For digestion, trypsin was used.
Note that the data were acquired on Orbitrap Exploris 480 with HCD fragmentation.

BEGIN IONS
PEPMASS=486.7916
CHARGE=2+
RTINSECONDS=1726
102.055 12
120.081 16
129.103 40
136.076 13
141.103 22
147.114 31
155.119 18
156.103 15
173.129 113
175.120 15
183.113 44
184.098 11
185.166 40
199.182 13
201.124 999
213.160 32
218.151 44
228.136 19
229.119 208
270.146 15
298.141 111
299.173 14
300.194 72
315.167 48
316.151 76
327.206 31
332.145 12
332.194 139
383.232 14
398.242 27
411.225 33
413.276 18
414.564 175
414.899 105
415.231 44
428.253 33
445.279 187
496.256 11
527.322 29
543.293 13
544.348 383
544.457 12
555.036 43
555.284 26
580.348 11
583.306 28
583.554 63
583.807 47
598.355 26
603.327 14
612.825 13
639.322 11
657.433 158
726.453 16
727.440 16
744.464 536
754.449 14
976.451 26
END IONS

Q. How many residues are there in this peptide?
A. The peptide has 9 residues.

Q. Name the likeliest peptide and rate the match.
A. DLSIVLNAK (confidence 0.99)

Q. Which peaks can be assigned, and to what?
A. 129.103 (y1-H2O) | 147.114 (y1) | 185.166 (internal IV-CO) | 201.124 (a2) | 213.160 (internal IV) | 218.151 (y2) | 228.136 (internal LN) | 229.119 (b2) | 298.141 (b3-H2O) | 299.173 (internal LNA) | 300.194 (internal SIV) | 315.167 (y3-NH3) | 316.151 (b3) | 327.206 (internal VLN) | 332.194 (y3) | 398.242 (internal VLNA) | 411.225 (b4-H2O) | 413.276 (internal LSIV) | 428.253 (y4-NH3) | 445.279 (y4) | 527.322 (y5-NH3) | 544.348 (y5) | 657.433 (y6) | 726.453 (y7-H2O) | 727.440 (y7-NH3) | 744.464 (y7)

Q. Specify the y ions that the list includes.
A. y1, y2, y3, y4, y5, y6 and y7.